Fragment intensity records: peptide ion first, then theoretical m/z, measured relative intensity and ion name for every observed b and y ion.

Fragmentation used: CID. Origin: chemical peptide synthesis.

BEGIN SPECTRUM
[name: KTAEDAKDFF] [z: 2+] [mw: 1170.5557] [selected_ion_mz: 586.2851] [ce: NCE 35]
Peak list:
(166.086; 2) y1
(230.150; 5) b2
(301.187; 2) b3
(313.155; 28) y2
(314.160; 4) y5 2+
(372.698; 3) b7 2+
(428.182; 4) y3
(430.230; 22) b4
(436.195; 1) y7 2+
(471.714; 3) y8 2+
(503.746; 100) b9 2+
(522.238; 3) y9 2+
(545.257; 37) b5
(556.277; 12) y4
(616.294; 15) b6
(627.314; 41) y5
(742.341; 19) y6
(744.389; 34) b7
(859.416; 31) b8
(871.383; 10) y7
(942.420; 43) y8
(1006.484; 8) b9
(1043.468; 71) y9
END SPECTRUM

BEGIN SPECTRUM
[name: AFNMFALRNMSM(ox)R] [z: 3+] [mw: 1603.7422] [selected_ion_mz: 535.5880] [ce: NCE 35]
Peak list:
(175.119; 2) y1
(219.113; 7) b2
(333.156; 4) b3
(405.689; 6) y6 2+
(409.186; 8) y3
(462.231; 9) y7 2+
(464.196; 4) b4
(476.247; 4) b8 2+
(497.750; 12) y8 2+
(571.284; 16) y9 2+
(598.789; 3) b10 2+
(611.265; 2) b5
(636.804; 19) y10 2+
(642.305; 1) b11 2+
(654.270; 6) y5
(682.302; 2) b6
(693.826; 100) y11 2+
(715.823; 2) b12 2+
(767.360; 4) y12 2+
(795.386; 1) b7
(923.455; 1) y7
END SPECTRUM

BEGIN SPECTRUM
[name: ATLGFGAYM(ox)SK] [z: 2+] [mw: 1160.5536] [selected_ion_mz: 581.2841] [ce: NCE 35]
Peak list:
(173.092; 1) b2
(234.145; 3) y2
(343.198; 9) b4
(381.180; 9) y3
(410.189; 6) y7 2+
(438.700; 2) y8 2+
(490.266; 24) b5
(495.242; 73) y9 2+
(544.244; 26) y4
(545.766; 10) y10 2+
(547.287; 4) b6
(615.281; 15) y5
(618.325; 6) b7
(672.302; 100) y6
(781.388; 4) b8
(819.371; 37) y7
(876.392; 63) y8
(928.423; 6) b9
(989.476; 15) y9
(1015.455; 3) b10
END SPECTRUM

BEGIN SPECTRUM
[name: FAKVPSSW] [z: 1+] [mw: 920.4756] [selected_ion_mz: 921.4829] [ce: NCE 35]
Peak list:
(292.129; 5) y2
(347.208; 13) b3
(379.161; 1) y3
(446.276; 100) b4
(476.214; 54) y4
(543.329; 2) b5
(575.282; 17) y5
(630.361; 4) b6
(703.377; 16) y6
(717.393; 21) b7
(774.414; 2) y7
END SPECTRUM

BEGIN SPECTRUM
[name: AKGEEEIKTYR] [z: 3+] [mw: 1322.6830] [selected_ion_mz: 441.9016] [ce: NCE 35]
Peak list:
(129.084; 5) b3 2+
(175.119; 2) y1
(200.139; 3) b2
(284.166; 2) y4 2+
(338.182; 1) y2
(340.708; 18) y5 2+
(405.229; 2) y6 2+
(469.751; 4) y7 2+
(534.272; 1) y8 2+
(562.783; 100) y9 2+
(567.325; 3) y4
(626.830; 2) y10 2+
(644.289; 5) b6
END SPECTRUM